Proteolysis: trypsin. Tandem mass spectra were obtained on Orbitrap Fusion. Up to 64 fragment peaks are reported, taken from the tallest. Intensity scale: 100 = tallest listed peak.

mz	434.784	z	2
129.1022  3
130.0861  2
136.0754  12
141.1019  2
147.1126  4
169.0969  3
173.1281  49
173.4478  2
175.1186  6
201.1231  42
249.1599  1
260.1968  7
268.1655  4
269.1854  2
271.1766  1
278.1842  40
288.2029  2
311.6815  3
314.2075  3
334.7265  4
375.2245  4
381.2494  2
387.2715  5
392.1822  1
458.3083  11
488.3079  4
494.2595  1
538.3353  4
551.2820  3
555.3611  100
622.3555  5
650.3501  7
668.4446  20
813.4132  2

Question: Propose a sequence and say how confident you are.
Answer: SIIPAVIR - firm

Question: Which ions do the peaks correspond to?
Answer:
175.1186	y1
288.2029	y2
387.2715	y3
458.3083	y4
555.3611	y5
278.1842	y5 2+
668.4446	y6
334.7265	y6 2+
201.1231	b2
314.2075	b3
271.1766	y2-NH3
538.3353	y5-NH3
173.1281	a2
141.1019	PA-CO internal
169.0969	PA internal
268.1655	PAV internal
381.2494	IPAV internal

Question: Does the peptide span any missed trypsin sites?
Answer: Count: 0.